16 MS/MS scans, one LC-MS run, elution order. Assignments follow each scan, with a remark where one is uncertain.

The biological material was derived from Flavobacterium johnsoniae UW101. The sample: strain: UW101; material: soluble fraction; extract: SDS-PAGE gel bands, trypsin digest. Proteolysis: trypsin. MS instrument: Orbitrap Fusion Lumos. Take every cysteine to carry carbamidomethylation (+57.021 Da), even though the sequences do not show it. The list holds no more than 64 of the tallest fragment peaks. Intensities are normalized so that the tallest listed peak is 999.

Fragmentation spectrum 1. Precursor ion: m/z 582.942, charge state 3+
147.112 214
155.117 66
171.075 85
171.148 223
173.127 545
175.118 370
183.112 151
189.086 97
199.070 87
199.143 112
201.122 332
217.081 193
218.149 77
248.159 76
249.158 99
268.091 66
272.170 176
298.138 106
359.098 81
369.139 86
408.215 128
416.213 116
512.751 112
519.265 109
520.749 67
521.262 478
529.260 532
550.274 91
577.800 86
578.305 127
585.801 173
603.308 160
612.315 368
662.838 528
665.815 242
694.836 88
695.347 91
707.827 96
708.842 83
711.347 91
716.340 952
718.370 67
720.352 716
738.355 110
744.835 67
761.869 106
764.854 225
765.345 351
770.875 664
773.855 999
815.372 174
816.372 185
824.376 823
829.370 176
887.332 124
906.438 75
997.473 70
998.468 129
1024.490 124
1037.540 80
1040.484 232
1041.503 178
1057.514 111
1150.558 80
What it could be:
1. VTDTCIPEH[Oxidation]EAFRR (weak, 40%)
2. VTDTCIP[Oxidation]EHEAFRR (very weak, 35%)
Localization is not certain.
Ions assigned (best match): a2 = 173.127, y1 = 175.118, b2-H2O = 183.112, internal-TD-CO = 189.086, internal-TD-H2O = 199.070, b2 = 201.122, internal-TD = 217.081, b3-H2O = 298.138, y6^2 = 416.213, y8-NH3^2 = 520.749, y8^2 = 529.260, y9^2 = 585.801, y10^2 = 665.815, y11-NH3^2 = 707.827, y11^2 = 716.340, y12-H2O^2 = 764.854, y12-NH3^2 = 765.345, y12^2 = 773.855, y13-H2O^2 = 815.372, y13^2 = 824.376, y8-NH3 = 1040.484, y8 = 1057.514

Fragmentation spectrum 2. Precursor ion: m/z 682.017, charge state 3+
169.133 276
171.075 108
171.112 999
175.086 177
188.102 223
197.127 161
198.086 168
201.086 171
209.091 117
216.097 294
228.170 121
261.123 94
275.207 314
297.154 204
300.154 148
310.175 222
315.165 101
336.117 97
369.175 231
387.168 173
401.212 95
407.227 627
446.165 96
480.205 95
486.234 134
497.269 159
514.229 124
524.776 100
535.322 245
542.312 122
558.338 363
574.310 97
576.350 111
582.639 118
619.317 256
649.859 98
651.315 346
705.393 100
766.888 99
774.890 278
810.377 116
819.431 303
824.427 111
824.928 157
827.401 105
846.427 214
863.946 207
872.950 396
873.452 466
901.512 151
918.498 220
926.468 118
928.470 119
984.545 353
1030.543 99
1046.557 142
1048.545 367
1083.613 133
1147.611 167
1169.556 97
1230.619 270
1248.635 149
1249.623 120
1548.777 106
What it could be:
1. VAEPVGDKWQVNEW[Dioxidation]VKK (very weak, 20%)
2. VAEPVGDKW[Dioxidation]QVNEWVKK (very weak, 20%)
Localization is not certain.
Ions assigned (best match): b2 = 171.112, y2 = 275.207, b3 = 300.154, internal-PVGD = 369.175, internal-PVGDK = 497.269, y12^2 = 774.890, y13^2 = 824.427, y13^2 iso1 = 824.928, y14-H2O^2 = 863.946, y14^2 = 872.950, y14^2 iso1 = 873.452, y15-H2O^2 = 928.470, y9-H2O = 1230.619, y9 = 1248.635, y12 = 1548.777

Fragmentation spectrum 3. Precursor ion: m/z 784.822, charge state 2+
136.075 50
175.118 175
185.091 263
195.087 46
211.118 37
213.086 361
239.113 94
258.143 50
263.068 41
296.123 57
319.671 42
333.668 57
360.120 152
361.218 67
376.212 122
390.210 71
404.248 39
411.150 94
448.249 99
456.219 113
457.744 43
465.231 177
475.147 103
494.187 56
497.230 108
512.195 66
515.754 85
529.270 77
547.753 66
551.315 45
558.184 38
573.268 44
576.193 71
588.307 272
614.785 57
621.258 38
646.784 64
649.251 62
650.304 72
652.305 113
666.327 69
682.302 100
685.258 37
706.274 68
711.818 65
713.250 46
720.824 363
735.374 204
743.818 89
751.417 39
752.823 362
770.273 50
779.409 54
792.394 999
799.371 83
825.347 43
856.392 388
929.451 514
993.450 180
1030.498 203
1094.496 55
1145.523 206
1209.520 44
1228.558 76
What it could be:
1. [Acetyl]-DAMDTHGFGM[Oxidation]SSVR (moderate, 75%)
Ions assigned: y1 = 175.118, b3 = 360.120, y3 = 361.218, y4 = 448.249, y9-CH4SO^2 = 465.231, b4 = 475.147, y9^2 = 497.230, y10-CH4SO^2 = 515.754, y10^2 = 547.753, b5-H2O = 558.184, b5 = 576.193, y6-CH4SO = 588.307, y6 = 652.305, a6 = 685.258, b6 = 713.250, y7-CH4SO = 735.374, parent-CH4SO^2 = 752.823, b7 = 770.273, y8-CH4SO = 792.394, y7 = 799.371, y8 = 856.392, y9-CH4SO = 929.451, y9 = 993.450, y10-CH4SO = 1030.498, y10 = 1094.496, y11-CH4SO = 1145.523, y11 = 1209.520

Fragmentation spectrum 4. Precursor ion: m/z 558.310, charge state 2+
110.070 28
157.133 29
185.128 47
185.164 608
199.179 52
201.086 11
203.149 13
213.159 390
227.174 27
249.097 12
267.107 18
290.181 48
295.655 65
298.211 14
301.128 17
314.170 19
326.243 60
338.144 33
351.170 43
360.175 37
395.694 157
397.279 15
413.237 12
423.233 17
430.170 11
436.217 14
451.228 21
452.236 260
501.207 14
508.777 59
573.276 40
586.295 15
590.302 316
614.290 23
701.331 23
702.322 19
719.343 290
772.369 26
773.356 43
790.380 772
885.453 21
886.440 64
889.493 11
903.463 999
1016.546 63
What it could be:
1. VIIAEHYSR[Dimethyl] (strong, 90%)
Ions assigned: immonium H = 110.070, internal-IA-CO = 157.133, internal-IA = 185.128, a2 = 185.164, internal-II-CO = 199.179, internal-AE = 201.086, y1 = 203.149, b2 = 213.159, internal-II = 227.174, internal-EH-H2O = 249.097, internal-EH = 267.107, y2 = 290.181, y4^2 = 295.655, internal-IIA = 298.211, internal-HY = 301.128, internal-IAE = 314.170, b3 = 326.243, internal-AEH = 338.144, y5-H2O^2 = 351.170, y5^2 = 360.175, y6^2 = 395.694, b4 = 397.279, internal-EHY = 430.170, y3-NH3 = 436.217, internal-IAEH = 451.228, y7^2 = 452.236, internal-AEHY = 501.207, y8^2 = 508.777, y4-NH3 = 573.276, y4 = 590.302, y5-H2O = 701.331, y5-NH3 = 702.322, y5 = 719.343, y6-H2O = 772.369, y6-NH3 = 773.356, y6 = 790.380, y7-H2O = 885.453, y7-NH3 = 886.440, y7 = 903.463, y8 = 1016.546

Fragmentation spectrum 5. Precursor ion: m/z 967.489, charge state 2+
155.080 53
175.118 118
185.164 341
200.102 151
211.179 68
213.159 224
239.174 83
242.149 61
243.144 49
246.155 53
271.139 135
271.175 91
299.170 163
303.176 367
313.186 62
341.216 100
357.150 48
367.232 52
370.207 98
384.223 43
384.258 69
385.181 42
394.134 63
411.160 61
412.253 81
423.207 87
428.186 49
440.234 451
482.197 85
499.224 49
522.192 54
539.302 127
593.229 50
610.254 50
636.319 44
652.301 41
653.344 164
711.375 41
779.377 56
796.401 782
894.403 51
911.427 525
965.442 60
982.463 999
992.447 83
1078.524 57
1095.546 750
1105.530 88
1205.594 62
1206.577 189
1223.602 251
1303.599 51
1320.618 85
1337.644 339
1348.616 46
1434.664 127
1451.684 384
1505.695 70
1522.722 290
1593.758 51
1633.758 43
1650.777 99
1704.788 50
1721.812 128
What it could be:
1. VIAGAANNQLADE[Methyl]NVHGAR (strong, 90%)
Ions assigned: y1 = 175.118, a2 = 185.164, internal-AGA = 200.102, b2 = 213.159, internal-QL = 242.149, y2 = 246.155, internal-AGAA = 271.139, y3 = 303.176, internal-QLA = 313.186, b4 = 341.216, internal-NNQ = 357.150, a5 = 384.258, b5 = 412.253, y4-NH3 = 423.207, internal-ANNQ = 428.186, y4 = 440.234, y5 = 539.302, y6-NH3 = 636.319, y6 = 653.344, b8 = 711.375, y7-NH3 = 779.377, y7 = 796.401, y8-NH3 = 894.403, y8 = 911.427, y9-NH3 = 965.442, y9 = 982.463, y10-NH3 = 1078.524, y10 = 1095.546, y11-H2O = 1205.594, y11-NH3 = 1206.577, y11 = 1223.602, y12-NH3 = 1320.618, y12 = 1337.644, y13-NH3 = 1434.664, y13 = 1451.684, y14-NH3 = 1505.695, y14 = 1522.722, y15 = 1593.758, y16-NH3 = 1633.758, y16 = 1650.777, y17-NH3 = 1704.788, y17 = 1721.812

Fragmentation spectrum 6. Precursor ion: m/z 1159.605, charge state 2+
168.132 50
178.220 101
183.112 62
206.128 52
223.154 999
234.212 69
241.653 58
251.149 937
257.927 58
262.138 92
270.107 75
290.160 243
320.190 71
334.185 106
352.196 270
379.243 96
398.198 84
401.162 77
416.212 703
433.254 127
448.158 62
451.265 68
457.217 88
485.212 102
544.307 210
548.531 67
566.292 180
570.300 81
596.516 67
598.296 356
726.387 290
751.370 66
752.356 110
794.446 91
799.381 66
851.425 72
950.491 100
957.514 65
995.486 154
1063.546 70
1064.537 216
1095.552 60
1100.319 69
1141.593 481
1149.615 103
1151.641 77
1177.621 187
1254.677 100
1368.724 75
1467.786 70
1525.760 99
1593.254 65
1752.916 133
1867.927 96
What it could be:
1. HITVN[Deamidated]GEVVNIPSYHLKPGDK (very strong, 99%)
Ions assigned: a2 = 223.154, b2 = 251.149, y2 = 262.138, internal-PGD = 270.107, b3-H2O = 334.185, b3 = 352.196, internal-HLK = 379.243, y4-H2O = 398.198, internal-VN[Deamidated]GE = 401.162, y4 = 416.212, b4-H2O = 433.254, b4 = 451.265, internal-PSYH = 485.212, y5 = 544.307, b5 = 566.292, internal-PSYHL = 598.296, internal-PSYHLK = 726.387, b7 = 752.356, y7 = 794.446, b8 = 851.425, b9 = 950.491, y8 = 957.514, b10 = 1064.537, y10 = 1141.593, a11 = 1149.615, b11 = 1177.621, y11 = 1254.677, y12 = 1368.724, y13 = 1467.786, y16 = 1752.916, y17 = 1867.927

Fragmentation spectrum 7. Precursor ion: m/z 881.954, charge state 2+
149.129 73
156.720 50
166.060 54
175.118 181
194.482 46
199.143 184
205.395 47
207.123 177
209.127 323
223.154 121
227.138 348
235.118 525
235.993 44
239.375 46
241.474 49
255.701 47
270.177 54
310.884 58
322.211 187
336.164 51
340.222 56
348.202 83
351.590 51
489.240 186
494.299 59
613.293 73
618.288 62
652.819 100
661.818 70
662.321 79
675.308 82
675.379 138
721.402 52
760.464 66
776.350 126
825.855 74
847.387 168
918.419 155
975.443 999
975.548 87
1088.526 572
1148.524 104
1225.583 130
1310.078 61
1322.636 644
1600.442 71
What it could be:
1. [Delta:H(2)C(2)]-ISLTPHIGAATGEAQDR (strong, 85%)
Ions assigned: y1 = 175.118, a2 = 199.143, internal-PH-CO = 207.123, b2-H2O = 209.127, b2 = 227.138, internal-PH = 235.118, b3-H2O = 322.211, internal-TPH = 336.164, b3 = 340.222, internal-PHI = 348.202, y4 = 489.240, y12^2 = 613.293, y5 = 618.288, y13-H2O^2 = 652.819, y13^2 = 661.818, y13^2 iso1 = 662.321, y6 = 675.308, b6 = 675.379, y7 = 776.350, y8 = 847.387, y9 = 918.419, y10 = 975.443, y11 = 1088.526, y12 = 1225.583, y13 = 1322.636

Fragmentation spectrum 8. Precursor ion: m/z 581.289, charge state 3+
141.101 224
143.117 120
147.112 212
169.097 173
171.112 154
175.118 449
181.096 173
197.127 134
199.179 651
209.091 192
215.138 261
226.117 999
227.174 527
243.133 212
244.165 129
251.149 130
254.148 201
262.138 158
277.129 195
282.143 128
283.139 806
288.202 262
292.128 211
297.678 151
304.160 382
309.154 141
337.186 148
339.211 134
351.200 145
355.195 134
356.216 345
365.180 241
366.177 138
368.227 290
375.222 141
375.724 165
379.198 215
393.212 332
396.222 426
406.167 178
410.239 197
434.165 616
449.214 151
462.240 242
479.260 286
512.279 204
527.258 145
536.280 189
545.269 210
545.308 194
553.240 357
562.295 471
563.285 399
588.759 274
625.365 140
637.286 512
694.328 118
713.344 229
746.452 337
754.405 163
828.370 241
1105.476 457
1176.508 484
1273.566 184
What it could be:
1. ILELPAGGYN[Deamidated]NHWTR (strong, 95%)
Ions assigned: y1 = 175.118, a2 = 199.179, internal-PAG = 226.117, b2 = 227.174, internal-PAGG = 283.139, b3 = 356.216, y3 = 462.240, y9^2 = 553.240, y10^2 = 588.759, y11^2 = 637.286, y5 = 713.344, y6 = 828.370, y9 = 1105.476, y10 = 1176.508, y11 = 1273.566

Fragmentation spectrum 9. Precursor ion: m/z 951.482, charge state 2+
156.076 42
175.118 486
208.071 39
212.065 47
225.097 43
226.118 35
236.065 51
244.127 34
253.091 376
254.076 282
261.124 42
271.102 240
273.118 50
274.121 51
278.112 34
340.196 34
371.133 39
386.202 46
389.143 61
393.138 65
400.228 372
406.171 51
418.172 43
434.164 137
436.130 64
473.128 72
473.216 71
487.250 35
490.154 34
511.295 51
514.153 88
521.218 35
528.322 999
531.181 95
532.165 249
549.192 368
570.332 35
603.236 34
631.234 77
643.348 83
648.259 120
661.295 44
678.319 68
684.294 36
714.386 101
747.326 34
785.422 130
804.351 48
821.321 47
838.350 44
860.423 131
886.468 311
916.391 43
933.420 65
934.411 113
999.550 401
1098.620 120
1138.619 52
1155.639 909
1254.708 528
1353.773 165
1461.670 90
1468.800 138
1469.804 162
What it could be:
1. [Acetyl]-NNYDVVGVITAADKPAGR (moderate, 70%)
Ions assigned: y1 = 175.118, internal-PAG = 226.118, internal-DK = 244.127, b2-H2O = 253.091, b2-NH3 = 254.076, b2 = 271.102, internal-NY = 278.112, internal-AADK = 386.202, internal-NYD = 393.138, y4 = 400.228, a3 = 406.171, b3 = 434.164, y5-NH3 = 511.295, y5 = 528.322, b4-H2O = 531.181, b4-NH3 = 532.165, b4 = 549.192, b5-NH3 = 631.234, y6 = 643.348, b5 = 648.259, y7 = 714.386, b6 = 747.326, y8 = 785.422, b7 = 804.351, y9 = 886.468, y10 = 999.550, y11 = 1098.620, y12-NH3 = 1138.619, y12 = 1155.639, y13 = 1254.708, y14 = 1353.773, y15 = 1468.800, y15 iso1 = 1469.804

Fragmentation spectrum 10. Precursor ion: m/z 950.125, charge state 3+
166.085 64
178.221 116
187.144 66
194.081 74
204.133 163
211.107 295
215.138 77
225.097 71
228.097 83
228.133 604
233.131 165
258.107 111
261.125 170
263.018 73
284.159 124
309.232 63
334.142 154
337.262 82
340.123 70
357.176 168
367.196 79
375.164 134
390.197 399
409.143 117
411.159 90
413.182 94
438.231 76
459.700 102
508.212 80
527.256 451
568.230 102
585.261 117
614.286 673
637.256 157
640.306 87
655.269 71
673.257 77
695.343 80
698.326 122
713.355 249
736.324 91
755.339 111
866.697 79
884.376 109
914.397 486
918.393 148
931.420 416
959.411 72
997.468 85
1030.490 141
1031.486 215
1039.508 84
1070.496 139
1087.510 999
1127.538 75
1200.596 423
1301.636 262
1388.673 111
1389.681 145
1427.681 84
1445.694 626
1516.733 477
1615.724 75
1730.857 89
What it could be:
1. VQENNSVM[Oxidation]LSTLAGSTLGVW[Dioxidation]VSHGEGK (strong, 90%)
Ions assigned: internal-TL-CO = 187.144, y2 = 204.133, b2-NH3 = 211.107, internal-TL = 215.138, internal-SH = 225.097, b2 = 228.133, internal-M[Oxidation]L-CO = 233.131, internal-QE = 258.107, internal-M[Oxidation]L = 261.125, internal-SVM[Oxidation] = 334.142, b3 = 357.176, internal-GVW[Dioxidation] = 375.164, y4 = 390.197, internal-SHGE = 411.159, y5 = 527.256, b5-NH3 = 568.230, b5 = 585.261, y6 = 614.286, b6-NH3 = 655.269, y7-H2O = 695.343, y7 = 713.355, y8-NH3 = 914.397, b8 = 918.393, y8 = 931.420, y9 = 1030.490, b9 = 1031.486, y20^2 = 1039.508, y10 = 1087.510, y11 = 1200.596, y12 = 1301.636, y13 = 1388.673, y13 iso1 = 1389.681, y14-H2O = 1427.681, y14 = 1445.694, y15 = 1516.733, y17 = 1730.857

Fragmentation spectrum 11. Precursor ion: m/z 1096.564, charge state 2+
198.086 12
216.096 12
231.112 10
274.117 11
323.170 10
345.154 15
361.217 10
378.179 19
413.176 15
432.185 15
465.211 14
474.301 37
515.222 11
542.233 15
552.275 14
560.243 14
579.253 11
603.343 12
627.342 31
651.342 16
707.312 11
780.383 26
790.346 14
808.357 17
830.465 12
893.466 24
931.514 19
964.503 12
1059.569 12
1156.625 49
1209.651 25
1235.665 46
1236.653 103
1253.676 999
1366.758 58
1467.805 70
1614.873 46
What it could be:
1. GASAGSFFTIPPQTQVEIASR[Dimethyl] (strong, 85%)
Ions assigned: b3-H2O = 198.086, b3 = 216.096, internal-PPQ = 323.170, y3 = 361.217, b6-H2O = 413.176, y4 = 474.301, internal-PPQTQ = 552.275, b7-H2O = 560.243, y5 = 603.343, y11^2 = 627.342, internal-PPQTQV = 651.342, b8-H2O = 707.312, b9-H2O = 808.357, y7 = 830.465, y8 = 931.514, y9 = 1059.569, y10 = 1156.625, y11-H2O = 1235.665, y11-NH3 = 1236.653, y11 = 1253.676, y12 = 1366.758, y13 = 1467.805, y14 = 1614.873

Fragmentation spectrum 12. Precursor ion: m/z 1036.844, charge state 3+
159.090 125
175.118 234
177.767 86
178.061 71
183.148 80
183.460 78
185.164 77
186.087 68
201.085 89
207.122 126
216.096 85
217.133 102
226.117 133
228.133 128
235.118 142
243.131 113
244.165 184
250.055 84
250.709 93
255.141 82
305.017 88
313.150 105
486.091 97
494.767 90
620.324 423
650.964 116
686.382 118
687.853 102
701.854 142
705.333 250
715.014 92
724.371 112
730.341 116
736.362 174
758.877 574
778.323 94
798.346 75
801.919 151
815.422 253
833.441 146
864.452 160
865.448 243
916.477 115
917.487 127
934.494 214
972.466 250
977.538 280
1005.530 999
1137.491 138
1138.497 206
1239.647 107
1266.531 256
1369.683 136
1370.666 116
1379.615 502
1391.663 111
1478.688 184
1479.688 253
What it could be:
1. RLSESLFTAPHYNLVIEVSMDEAMQAR as its M+1 isotope (very strong, 99%)
Ions assigned: y1 = 175.118, internal-EA = 201.085, internal-NL = 228.133, b4-NH3^2 = 235.118, internal-IE = 243.131, b9-NH3^2 = 494.767, b11^2 = 620.324, b6 = 686.382, b12^2 = 701.854, y6 = 705.333, internal-PHYNLV = 724.371, b13^2 = 758.877, b14^2 = 815.422, b7 = 833.441, b8-H2O = 916.477, b8-NH3 = 917.487, b8 = 934.494, a9 = 977.538, b9 = 1005.530, y10 = 1137.491, y10 iso1 = 1138.497, b11 = 1239.647, y11 = 1266.531, y12 = 1379.615, y13 = 1478.688, y13 iso1 = 1479.688

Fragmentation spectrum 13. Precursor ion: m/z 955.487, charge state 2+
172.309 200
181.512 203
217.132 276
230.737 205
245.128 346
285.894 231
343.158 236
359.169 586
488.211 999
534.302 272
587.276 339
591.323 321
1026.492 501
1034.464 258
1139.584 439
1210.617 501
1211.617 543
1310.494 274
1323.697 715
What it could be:
1. [Delta:H(2)C(2)]-AFNEVIALNASYGPVYR (strong, 85%)
Ions assigned: a2 = 217.132, b2 = 245.128, internal-NEV = 343.158, b3 = 359.169, b4 = 488.211, y4 = 534.302, b5 = 587.276, y5 = 591.323, y9 = 1026.492, y10 = 1139.584, y11 = 1210.617, y11 iso1 = 1211.617, y12 = 1323.697

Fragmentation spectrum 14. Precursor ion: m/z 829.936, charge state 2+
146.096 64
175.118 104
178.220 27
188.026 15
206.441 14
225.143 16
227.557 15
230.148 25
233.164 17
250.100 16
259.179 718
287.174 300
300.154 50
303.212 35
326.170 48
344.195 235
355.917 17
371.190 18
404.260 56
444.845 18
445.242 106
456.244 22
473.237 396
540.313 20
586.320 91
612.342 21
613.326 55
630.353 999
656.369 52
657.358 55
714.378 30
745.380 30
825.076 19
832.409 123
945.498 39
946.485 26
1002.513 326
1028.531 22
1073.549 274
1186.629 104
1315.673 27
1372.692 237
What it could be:
1. [Delta:H(2)C(2)]-FLGELAGISDPETKR (strong, 90%)
Ions assigned: a1 = 146.096, y1 = 175.118, internal-TK = 230.148, a2 = 259.179, b2 = 287.174, internal-LGE = 300.154, y2 = 303.212, b3 = 344.195, internal-GELA = 371.190, y3 = 404.260, a4 = 445.242, internal-PETK = 456.244, b4 = 473.237, b5 = 586.320, y5-H2O = 612.342, y5-NH3 = 613.326, y5 = 630.353, b6 = 657.358, b7 = 714.378, y6 = 745.380, y7 = 832.409, y8 = 945.498, y9 = 1002.513, y10 = 1073.549, y11 = 1186.629, y12 = 1315.673, y13 = 1372.692

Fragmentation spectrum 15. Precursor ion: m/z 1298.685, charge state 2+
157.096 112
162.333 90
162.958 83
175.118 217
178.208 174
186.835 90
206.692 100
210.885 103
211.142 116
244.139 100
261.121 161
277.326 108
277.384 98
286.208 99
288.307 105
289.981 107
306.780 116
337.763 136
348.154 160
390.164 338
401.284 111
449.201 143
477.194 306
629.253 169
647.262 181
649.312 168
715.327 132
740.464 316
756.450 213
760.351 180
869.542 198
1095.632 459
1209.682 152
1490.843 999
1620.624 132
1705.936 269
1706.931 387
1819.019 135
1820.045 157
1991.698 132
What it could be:
1. SPYESTLLNTPIANPELP[Oxidation]LEIIR (moderate, 65%)
Ions assigned: a2 = 157.096, y1 = 175.118, internal-PI = 211.142, internal-PY = 261.121, b3 = 348.154, internal-PYE = 390.164, y3 = 401.284, a4 = 449.201, b4 = 477.194, b6-H2O = 647.262, y6 = 756.450, b7-H2O = 760.351, y7 = 869.542, y9 = 1095.632, y10 = 1209.682, y13 = 1490.843, y15 = 1705.936, y15 iso1 = 1706.931, y16 = 1819.019

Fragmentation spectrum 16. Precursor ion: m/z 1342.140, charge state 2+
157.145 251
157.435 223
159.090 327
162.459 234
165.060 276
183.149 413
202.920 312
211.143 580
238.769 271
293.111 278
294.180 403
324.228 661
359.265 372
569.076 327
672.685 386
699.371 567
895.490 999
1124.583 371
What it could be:
1. VAWNSALM[Oxidation]YDMIFTQPVLYEFK as its M+1 isotope (very weak, 25%)
2. VAWNSALMYDM[Oxidation]IFTQPVLYEFK as its M+1 isotope (very weak, 15%)
3. VAWN[Deamidated]SALM[Oxidation]YDMIFTQPVLYEFK (very weak, 15%)
Ions assigned (best match): immonium W = 159.090, y2 = 294.180, y5 = 699.371, y7 = 895.490, y9 = 1124.583